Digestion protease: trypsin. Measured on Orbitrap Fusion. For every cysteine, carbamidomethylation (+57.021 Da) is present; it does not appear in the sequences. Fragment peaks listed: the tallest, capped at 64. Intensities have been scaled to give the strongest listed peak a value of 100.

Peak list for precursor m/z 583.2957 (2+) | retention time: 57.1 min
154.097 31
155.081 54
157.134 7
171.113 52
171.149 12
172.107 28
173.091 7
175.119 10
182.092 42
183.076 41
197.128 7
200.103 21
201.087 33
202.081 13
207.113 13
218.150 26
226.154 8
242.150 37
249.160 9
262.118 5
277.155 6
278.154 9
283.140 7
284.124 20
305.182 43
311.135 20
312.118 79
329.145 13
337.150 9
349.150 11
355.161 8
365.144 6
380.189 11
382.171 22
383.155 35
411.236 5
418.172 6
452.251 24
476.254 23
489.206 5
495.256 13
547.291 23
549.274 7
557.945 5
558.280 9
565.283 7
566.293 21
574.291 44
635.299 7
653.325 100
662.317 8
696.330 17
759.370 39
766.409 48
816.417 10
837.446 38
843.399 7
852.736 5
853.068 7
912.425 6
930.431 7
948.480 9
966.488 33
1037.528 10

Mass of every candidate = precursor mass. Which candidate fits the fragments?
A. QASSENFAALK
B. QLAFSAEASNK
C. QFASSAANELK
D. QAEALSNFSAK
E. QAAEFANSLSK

D - QAEALSNFSAK.

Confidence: 99%
Identified fragments:
  172.107 a2
  173.091 int. AE-28
  182.092 b2-18
  183.076 b2-17
  200.103 b2
  201.087 int. AE
  202.081 int. SN
  218.150 y2
  262.118 int. NF
  305.182 y3
  311.135 b3-18
  312.118 b3-17
  329.145 b3
  349.150 int. SNF
  382.171 b4-18
  383.155 b4-17
  452.251 y4
  495.256 b5-18
  566.293 y5
  574.291 precursor-18^2
  653.325 y6
  696.330 b7-18
  766.409 y7
  837.446 y8
  843.399 b8-18
  930.431 b9-18
  948.480 y9-18
  966.488 y9
  1037.528 y10